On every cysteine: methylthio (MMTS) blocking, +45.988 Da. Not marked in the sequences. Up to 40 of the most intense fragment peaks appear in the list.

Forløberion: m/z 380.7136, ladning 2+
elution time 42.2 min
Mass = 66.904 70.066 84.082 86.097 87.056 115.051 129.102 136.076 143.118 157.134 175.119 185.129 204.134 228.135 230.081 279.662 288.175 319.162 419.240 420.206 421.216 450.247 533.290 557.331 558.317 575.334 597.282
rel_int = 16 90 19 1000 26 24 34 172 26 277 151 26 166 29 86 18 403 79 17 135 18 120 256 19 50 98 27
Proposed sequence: GGILTDGK
Confidence: secure, 99%
PTMs: none
Precursor error: -0.0 ppm
Intensity explained: 52%
Bonds covered: 5 of 7
Order not shown by the fragments: G7-K8
Fragment ions:
86.097: imm(L/I)
533.290: y5
204.134: y2
420.206: y4
319.162: y3
129.102: y1-18
228.135: b3
87.056: a2
115.051: b2
84.082: imm(K-17)

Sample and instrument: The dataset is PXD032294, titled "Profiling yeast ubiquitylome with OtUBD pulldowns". Organism: Saccharomyces cerevisiae. The sample: material: whole cell lysate, affinity pulldown eluate; medium: YPD; time: mid-exponential phase. Proteins were cut into peptides with trypsin. These spectra were measured on Q Exactive.